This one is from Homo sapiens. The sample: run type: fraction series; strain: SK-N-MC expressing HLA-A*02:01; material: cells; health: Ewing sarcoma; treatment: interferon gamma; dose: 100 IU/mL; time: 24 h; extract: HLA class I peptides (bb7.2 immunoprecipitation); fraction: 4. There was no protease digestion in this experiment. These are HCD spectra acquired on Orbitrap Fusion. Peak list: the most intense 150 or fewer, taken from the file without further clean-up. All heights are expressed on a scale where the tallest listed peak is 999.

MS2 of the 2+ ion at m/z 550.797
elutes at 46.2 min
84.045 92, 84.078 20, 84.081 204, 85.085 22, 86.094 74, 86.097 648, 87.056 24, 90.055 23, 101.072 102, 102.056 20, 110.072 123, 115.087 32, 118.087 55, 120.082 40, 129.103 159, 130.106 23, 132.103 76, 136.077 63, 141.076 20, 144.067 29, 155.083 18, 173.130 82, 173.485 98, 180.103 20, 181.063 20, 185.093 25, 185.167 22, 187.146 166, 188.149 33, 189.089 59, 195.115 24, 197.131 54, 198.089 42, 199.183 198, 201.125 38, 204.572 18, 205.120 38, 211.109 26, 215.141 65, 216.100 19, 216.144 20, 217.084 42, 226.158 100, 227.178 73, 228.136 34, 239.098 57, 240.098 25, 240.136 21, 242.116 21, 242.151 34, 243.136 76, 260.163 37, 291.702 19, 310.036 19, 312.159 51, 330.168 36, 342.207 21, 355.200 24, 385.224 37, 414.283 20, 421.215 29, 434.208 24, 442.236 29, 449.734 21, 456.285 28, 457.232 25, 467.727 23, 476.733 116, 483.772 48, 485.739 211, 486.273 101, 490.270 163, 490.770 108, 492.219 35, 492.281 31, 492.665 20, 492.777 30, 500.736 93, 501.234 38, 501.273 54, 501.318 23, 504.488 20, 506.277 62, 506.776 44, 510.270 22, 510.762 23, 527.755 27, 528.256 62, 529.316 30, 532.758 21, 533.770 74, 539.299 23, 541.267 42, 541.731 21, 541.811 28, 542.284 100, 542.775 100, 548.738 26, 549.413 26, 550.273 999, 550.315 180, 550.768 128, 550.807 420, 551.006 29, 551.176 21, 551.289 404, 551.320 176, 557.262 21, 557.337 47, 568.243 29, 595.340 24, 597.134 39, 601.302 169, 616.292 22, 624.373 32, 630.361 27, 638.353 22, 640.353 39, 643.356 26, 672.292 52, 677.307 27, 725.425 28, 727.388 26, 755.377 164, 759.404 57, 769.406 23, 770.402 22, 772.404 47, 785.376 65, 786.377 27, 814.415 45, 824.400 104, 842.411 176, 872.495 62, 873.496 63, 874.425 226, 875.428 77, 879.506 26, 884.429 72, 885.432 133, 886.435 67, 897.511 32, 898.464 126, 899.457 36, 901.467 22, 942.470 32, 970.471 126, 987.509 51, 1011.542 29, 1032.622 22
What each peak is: y1 +A at 90.055, y5 at 557.337, y7 +DS at 759.404, y8 +D at 874.425, y9 +L at 987.509, b2 +IL at 227.178, b3 +D at 342.207, b4 +D at 457.232, b7 +SPK at 769.406, b8 +E at 898.464, b8++ at 449.734, b9 +I at 1011.542, b9++ at 506.277, y9-NH3 at 970.471, y9-NH3++ at 485.739, a2 at 199.183, precursor-NH3++ at 542.284, int(PKE) at 355.200, int(SPKE) at 442.236, E-H2O immonium at 84.045, K-NH3 immonium at 84.081, L/I immonium at 86.097, E immonium at 102.056, K-NH3 immonium isotope at 85.085, b9++ isotope at 506.776, y8 isotope at 875.428
Peptide: ILDDSPKEIA
Conf.: confident, 99%
Calculated mass: 1099.5761 Da | Matched intensity: 24% | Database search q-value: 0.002 | Organism: Homo sapiens | Neutral mass: 1099.579 Da